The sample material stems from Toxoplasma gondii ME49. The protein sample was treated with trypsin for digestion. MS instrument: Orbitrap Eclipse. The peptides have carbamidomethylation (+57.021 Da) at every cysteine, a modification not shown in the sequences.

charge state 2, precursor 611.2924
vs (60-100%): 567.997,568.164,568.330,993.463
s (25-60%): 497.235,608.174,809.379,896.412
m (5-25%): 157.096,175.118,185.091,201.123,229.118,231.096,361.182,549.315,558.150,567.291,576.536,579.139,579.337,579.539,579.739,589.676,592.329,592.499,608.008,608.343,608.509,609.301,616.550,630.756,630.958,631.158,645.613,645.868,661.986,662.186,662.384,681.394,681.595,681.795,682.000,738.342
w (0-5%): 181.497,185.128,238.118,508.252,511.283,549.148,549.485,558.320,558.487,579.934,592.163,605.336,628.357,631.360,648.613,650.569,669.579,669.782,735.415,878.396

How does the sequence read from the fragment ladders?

Precursor at m/z 611.2924 and 2+, hence neutral mass 1220.570 Da.

Reading from the C-terminal end, the y series starts at water plus a proton (19.018):
y1 175.118: +156.100 = R
y? 361.182: +186.064 = a mass that would fit W, or A + D, or E + G
y? 508.252: +147.070 = F
y? 609.301: +101.049 = T
y? 738.342: +129.041 = E
y? 809.379: +71.037 = A
y? 896.412: +87.033 = S
y? 993.463: +97.051 = P
Mass difference, last y ion to MH+: 228.11 = a mass that would fit D + L/I, or E + V

What the steps support is <228.11>PSAETF<186.064>R; they leave the rest open.

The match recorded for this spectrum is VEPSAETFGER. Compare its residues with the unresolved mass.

Gap 228.11 -> VE (228.111)
Gap 186.064 -> GE (186.064)
Whole peptide: calculated 1220.567 Da, measured 1220.570.

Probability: 99%
Explained peaks: 175.118 [y1+], 201.123 [a2+], 229.118 [b2+], 361.182 [y3+], 497.235 [y9++], 508.252 [y4+], 609.301 [y5+], 738.342 [y6+], 809.379 [y7+], 878.396 [y8-H2O+], 896.412 [y8+], 993.463 [y9+]